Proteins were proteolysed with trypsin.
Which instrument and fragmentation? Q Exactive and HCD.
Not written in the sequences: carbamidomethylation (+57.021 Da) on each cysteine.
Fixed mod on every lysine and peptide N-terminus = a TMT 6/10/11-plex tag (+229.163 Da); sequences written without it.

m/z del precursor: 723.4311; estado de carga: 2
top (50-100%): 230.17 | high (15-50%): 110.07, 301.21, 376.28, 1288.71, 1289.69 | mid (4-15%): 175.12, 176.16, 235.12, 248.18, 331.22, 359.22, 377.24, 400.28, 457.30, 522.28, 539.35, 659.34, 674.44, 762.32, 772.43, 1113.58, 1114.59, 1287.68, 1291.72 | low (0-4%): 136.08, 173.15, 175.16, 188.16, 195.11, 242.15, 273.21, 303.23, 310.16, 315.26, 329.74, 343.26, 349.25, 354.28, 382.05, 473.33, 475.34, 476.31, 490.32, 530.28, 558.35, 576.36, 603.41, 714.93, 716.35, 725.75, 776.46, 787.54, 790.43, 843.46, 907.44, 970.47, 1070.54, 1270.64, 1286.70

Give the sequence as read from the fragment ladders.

The precursor is at m/z 723.4311, its charge is 2+, and its neutral mass is 1444.848 Da.

y ladder, read from the C-terminal end, beginning with water plus a proton (19.018):
y1 376.28: +357.26 = K(+229.16)
y2 490.32: +114.04 = N
y3 603.41: +113.09 = L/I
y4 674.44: +71.03 = A
y5 787.54: +113.10 = L/I
Subtracting the last y ion from MH+: 658.31 = a gap that this step does not resolve

b series, read from the N-terminus, beginning at a proton (1.007):
b1 359.22: +358.21 = E with the terminal +229.16
b2 522.28: +163.06 = Y
b3 659.34: +137.06 = H
b4 772.43: +113.09 = L/I
b5 843.46: +71.03 = A
Difference between MH+ less water and the last b ion: 584.38 = a gap that this step does not resolve

The match is the peptide EYHLAINK. Its calculated mass is 1444.844 Da. Telling L from I takes more than these masses.

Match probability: 99%
Ion assignments: 110.07 (immonium H) | 136.08 (immonium Y) | 230.17 (whole tag) | 331.22 (a1) | 359.22 (b1) | 376.28 (y1) | 490.32 (y2) | 522.28 (b2) | 603.41 (y3) | 659.34 (b3) | 674.44 (y4) | 714.93 (parent-NH3²⁺) | 772.43 (b4) | 787.54 (y5) | 843.46 (b5)